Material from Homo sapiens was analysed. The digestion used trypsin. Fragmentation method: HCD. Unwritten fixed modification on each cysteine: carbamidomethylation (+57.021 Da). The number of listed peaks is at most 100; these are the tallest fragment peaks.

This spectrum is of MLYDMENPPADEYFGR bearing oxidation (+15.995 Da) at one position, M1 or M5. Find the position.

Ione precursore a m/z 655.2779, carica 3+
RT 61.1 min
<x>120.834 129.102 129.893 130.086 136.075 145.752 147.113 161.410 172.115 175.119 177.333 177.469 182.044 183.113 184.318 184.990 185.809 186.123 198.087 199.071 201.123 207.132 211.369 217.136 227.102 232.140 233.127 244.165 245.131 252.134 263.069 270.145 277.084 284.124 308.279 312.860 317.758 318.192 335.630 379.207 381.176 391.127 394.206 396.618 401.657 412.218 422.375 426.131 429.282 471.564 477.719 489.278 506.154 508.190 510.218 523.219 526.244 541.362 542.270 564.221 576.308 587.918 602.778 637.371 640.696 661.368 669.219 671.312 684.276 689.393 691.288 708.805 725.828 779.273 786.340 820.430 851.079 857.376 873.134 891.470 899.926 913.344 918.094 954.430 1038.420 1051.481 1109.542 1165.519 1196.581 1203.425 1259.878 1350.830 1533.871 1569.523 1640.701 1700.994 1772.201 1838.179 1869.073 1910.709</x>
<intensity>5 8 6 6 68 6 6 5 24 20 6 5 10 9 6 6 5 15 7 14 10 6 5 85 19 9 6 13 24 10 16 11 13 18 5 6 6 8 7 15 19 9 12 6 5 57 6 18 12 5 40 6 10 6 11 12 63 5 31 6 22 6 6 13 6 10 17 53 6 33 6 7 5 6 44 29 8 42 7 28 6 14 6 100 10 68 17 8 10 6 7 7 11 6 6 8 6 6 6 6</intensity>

The site is M5, and the peptide is written MLYDM(ox)ENPPADEYFGR. Fits M5, not M1: b_2 at 245.131 and b_4 at 523.219.

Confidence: 99%
Labelled peaks:
ion	m/z
y_8	954.430
a_2	217.136
immonium Y	136.075
y_9	1051.481
y_9++	526.244
y_5	671.312
y_6	786.340
y_7	857.376
y_8++	477.719
y_4	542.270
b_2	245.131
y_1	175.119
int(PPAD)	381.176
int(YDM(ox))	426.131
int(PAD)	284.124
int(DM(ox))	263.069
y_3	379.207
b_7	913.344
int(M(ox)E)	277.084
b_4	523.219
int(PPADE)	510.218
int(DM(ox)EN)	506.154
y_2	232.140
int(M(ox)EN)	391.127
y_10	1165.519